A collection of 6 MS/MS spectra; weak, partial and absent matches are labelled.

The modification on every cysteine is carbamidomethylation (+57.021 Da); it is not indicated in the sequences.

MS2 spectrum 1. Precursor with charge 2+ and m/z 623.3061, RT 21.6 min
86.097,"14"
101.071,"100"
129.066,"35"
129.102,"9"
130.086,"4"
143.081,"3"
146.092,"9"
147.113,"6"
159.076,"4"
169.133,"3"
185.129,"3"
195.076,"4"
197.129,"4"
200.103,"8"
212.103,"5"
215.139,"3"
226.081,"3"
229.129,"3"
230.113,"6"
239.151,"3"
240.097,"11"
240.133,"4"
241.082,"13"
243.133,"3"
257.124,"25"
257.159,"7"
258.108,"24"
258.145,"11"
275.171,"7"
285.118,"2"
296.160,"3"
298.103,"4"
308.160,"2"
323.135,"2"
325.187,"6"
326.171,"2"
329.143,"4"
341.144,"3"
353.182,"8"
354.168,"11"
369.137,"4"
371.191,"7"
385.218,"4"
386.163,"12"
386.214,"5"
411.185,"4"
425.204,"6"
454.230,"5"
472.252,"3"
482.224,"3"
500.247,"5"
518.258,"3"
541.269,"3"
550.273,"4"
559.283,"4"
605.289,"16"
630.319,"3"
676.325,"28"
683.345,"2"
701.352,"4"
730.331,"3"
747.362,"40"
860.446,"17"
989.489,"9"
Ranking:
1. GAQELAASS[+27.9949]QQK (prob. 80%)
2. GAQELAAS[+27.9949]SQQK (prob. 5%)
These differ only in where the modification sits.
Ion assignments (top candidate): 86.097 (imm. L/I), 101.071 (a2), 129.066 (b2), 129.102 (y1-H2O), 130.086 (y1-NH3), 143.081 (AA internal), 147.113 (y1), 159.076 (AS internal), 185.129 (LA internal), 200.103 (AQ internal), 212.103 (AAS-H2O internal), 215.139 (EL-CO internal), 229.129 (a3), 230.113 (AAS internal), 240.097 (b3-NH3), 243.133 (EL internal), 257.124 (b3), 257.159 (y2-H2O), 258.108 (QE internal), 258.145 (y2-NH3), 275.171 (y2), 329.143 (AQE internal), 353.182 (QEL-H2O internal), 369.137 (b4-NH3), 371.191 (QEL internal), 385.218 (y3-H2O), 386.163 (b4), 482.224 (b5-NH3), 500.247 (y4-H2O), 518.258 (y4), 550.273 (y10-H2O 2+), 559.283 (y10 2+), 605.289 (y5), 676.325 (y6), 730.331 (y7-NH3), 747.362 (y7), 860.446 (y8), 989.489 (y9)

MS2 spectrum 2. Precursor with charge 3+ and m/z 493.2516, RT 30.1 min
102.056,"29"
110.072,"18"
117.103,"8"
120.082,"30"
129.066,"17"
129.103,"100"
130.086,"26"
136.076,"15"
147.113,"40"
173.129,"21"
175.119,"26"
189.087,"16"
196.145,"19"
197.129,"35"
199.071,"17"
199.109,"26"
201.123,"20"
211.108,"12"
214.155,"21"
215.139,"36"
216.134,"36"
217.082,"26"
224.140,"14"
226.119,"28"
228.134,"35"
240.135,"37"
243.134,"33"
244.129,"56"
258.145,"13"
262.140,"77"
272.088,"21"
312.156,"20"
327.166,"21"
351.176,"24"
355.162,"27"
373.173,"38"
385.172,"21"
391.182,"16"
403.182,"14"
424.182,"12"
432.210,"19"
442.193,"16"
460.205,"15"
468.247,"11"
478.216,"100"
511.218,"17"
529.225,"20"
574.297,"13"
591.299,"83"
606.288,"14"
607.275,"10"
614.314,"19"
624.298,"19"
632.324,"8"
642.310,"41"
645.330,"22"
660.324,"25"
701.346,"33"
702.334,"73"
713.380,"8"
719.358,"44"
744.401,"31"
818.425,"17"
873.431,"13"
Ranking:
1. EKDSSLVQLSES[+27.9949]K (prob. 90%)
Ion assignments: 102.056 (a1), 129.103 (y1-H2O), 130.086 (y1-NH3), 147.113 (y1), 173.129 (SL-CO internal), 189.087 (SE-CO internal), 199.071 (SE-H2O internal), 201.123 (SL internal), 217.082 (SE internal), 228.134 (VQ internal), 240.135 (b2-H2O), 244.129 (y2-H2O), 258.145 (b2), 262.140 (y2), 351.176 (y6-H2O 2+), 355.162 (b3-H2O), 373.173 (b3), 391.182 (y3), 403.182 (DSSL internal), 432.210 (a4), 442.193 (b4-H2O), 460.205 (b4), 478.216 (y4), 529.225 (b5-H2O), 591.299 (y5), 632.324 (a6), 642.310 (b6-H2O), 660.324 (b6), 701.346 (y6-H2O), 702.334 (y6-NH3), 719.358 (y6), 818.425 (y7)

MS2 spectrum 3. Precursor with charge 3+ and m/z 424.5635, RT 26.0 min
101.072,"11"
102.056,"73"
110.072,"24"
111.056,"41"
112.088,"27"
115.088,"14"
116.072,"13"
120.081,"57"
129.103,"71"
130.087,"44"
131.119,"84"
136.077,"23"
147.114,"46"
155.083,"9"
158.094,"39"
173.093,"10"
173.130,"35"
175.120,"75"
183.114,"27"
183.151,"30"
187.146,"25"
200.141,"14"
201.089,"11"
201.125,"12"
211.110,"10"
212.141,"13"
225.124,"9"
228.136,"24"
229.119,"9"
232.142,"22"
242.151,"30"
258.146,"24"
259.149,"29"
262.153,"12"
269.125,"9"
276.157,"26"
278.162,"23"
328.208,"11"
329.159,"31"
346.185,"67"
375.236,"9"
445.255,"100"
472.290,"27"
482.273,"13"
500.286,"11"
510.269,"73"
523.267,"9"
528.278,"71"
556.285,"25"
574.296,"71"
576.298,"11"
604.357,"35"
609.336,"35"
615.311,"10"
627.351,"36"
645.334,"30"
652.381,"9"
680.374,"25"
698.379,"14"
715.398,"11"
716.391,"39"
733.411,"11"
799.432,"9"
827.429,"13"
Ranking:
1. [+42.0106]-SRLEVAEVNGR (prob. 90%)
Ion assignments: 102.056 (a1), 112.088 (imm. R-NH3), 158.094 (y1-NH3), 173.093 (AE-CO internal), 175.120 (y1), 201.089 (AE internal), 201.125 (EV-CO internal), 211.110 (EV-H2O internal), 229.119 (EV internal), 232.142 (y2), 269.125 (b2-NH3), 329.159 (y3-NH3), 346.185 (y3), 445.255 (y4), 500.286 (a4), 510.269 (b4-H2O), 528.278 (b4), 556.285 (y5-H2O), 574.296 (y5), 609.336 (b5-H2O), 627.351 (b5), 645.334 (y6), 680.374 (b6-H2O), 698.379 (b6), 799.432 (a7), 827.429 (b7)

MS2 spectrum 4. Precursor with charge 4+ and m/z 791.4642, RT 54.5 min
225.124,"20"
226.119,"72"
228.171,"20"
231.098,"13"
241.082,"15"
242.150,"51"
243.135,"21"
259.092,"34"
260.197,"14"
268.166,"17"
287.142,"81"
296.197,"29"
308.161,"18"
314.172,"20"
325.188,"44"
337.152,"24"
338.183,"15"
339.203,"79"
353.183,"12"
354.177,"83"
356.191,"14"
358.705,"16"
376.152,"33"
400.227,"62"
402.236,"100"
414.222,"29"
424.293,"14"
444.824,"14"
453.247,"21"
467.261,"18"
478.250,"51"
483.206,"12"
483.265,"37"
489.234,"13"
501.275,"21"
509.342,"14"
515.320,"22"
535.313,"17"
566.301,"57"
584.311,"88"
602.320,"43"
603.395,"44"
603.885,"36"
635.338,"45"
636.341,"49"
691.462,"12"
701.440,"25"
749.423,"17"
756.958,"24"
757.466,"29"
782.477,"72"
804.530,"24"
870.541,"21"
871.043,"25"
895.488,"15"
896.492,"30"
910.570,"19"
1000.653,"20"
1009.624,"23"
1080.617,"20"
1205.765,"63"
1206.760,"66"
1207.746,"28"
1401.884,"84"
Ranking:
1. [+26.0157]-IM[+15.9949]LTTPQQIQLNPLQPVPVVKPAVLPGTK (prob. 40%)
2. other (prob. 60%)
Ion assignments: 268.166 (PAV internal), 287.142 (b2), 296.197 (VPV internal), 325.188 (LNP internal), 339.203 (PLQ internal), 354.177 (PQQ internal), 356.191 (QLN internal), 400.227 (b3), 402.236 (y4), 424.293 (PVVK internal), 453.247 (QLNP internal), 467.261 (PQQI internal), 483.265 (b4-H2O), 501.275 (b4), 515.320 (y5), 584.311 (b5-H2O), 602.320 (b5), 701.440 (y14 2+), 756.958 (y15-NH3 2+), 757.466 (y15-NH3 2+ 13C), 782.477 (y8), 870.541 (y17 2+), 871.043 (y17 2+ 13C), 910.570 (y9), 1205.765 (y12), 1206.760 (y12 13C), 1401.884 (y14)

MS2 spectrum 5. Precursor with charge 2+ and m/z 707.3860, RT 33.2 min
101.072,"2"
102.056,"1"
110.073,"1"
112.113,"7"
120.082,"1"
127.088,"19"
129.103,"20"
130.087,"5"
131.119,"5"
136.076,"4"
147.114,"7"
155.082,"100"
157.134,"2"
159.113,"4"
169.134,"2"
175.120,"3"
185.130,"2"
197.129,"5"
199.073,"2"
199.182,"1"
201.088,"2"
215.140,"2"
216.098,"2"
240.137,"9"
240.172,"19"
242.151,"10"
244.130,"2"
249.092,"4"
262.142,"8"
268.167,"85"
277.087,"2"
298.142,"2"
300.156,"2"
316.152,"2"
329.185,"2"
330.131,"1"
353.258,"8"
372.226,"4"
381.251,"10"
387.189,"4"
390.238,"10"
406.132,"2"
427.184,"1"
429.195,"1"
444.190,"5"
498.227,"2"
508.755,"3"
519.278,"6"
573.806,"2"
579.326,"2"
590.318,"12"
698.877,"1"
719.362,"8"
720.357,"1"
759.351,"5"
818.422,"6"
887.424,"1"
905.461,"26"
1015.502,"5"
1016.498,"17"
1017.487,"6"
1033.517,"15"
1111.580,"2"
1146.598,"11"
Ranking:
1. [+26.0157]-AGLLQSVEAEKDK (prob. 85%)
2. other (prob. 15%)
Ion assignments: 101.072 (imm. Q), 102.056 (imm. E), 127.088 (a2), 129.103 (y1-H2O), 130.087 (y1-NH3), 147.114 (y1), 155.082 (b2), 201.088 (EA internal), 216.098 (QS internal), 240.172 (a3), 242.151 (LQ internal), 244.130 (y2-H2O), 262.142 (y2), 268.167 (b3), 298.142 (SVE-H2O internal), 300.156 (VEA internal), 316.152 (SVE internal), 329.185 (LQS internal), 330.131 (EAE internal), 353.258 (a4), 372.226 (y3-H2O), 381.251 (b4), 387.189 (SVEA internal), 390.238 (y3), 508.755 (y9-NH3 2+), 519.278 (y4), 573.806 (y10 2+), 590.318 (y5), 698.877 (p-NH3 2+), 719.362 (y6), 818.422 (y7), 905.461 (y8), 1015.502 (y9-H2O), 1016.498 (y9-NH3), 1033.517 (y9), 1146.598 (y10)

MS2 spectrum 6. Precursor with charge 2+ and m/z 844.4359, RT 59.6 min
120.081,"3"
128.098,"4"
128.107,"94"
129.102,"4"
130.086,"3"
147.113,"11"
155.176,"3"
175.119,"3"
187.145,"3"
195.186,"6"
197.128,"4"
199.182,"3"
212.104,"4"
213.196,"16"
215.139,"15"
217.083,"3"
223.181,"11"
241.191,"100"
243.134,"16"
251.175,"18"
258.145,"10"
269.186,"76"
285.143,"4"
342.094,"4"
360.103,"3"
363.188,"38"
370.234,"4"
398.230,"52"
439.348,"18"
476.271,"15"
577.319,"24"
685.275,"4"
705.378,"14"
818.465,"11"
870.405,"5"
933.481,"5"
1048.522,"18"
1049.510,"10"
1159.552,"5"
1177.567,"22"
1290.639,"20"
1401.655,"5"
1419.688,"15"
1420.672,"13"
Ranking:
1. [+42.0106]-ILELEDDIQTISEK (prob. 70%)
2. other (prob. 30%)
Ion assignments: 128.107 (a1), 129.102 (y1-H2O), 130.086 (y1-NH3), 147.113 (y1), 187.145 (TI-CO internal), 197.128 (TI-H2O internal), 215.139 (TI internal), 217.083 (SE internal), 241.191 (a2), 243.134 (LE internal), 251.175 (b2-H2O), 258.145 (y2-H2O), 269.186 (b2), 342.094 (EDD-H2O internal), 360.103 (EDD internal), 363.188 (y3), 370.234 (a3), 398.230 (b3), 476.271 (y4), 577.319 (y5), 705.378 (y6), 818.465 (y7), 870.405 (b7), 933.481 (y8), 1048.522 (y9), 1159.552 (y10-H2O), 1177.567 (y10), 1290.639 (y11), 1419.688 (y12)

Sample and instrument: The sample material stems from Homo sapiens. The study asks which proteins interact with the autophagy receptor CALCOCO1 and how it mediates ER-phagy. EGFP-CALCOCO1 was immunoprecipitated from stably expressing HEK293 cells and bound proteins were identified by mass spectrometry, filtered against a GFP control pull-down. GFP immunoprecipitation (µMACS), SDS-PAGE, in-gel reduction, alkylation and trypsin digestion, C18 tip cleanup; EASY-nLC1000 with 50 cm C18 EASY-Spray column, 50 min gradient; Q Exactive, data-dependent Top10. Recorded for this sample: strain: Flp-In T-REx HEK293; material: cell lysate; genotype: stable expression of EGFP-CALCOCO1; treatment: bait: EGFP-CALCOCO1; extract: GFP immunoprecipitate. Enzymatic digestion was performed using trypsin. Fragmentation: HCD; instrument: Q Exactive.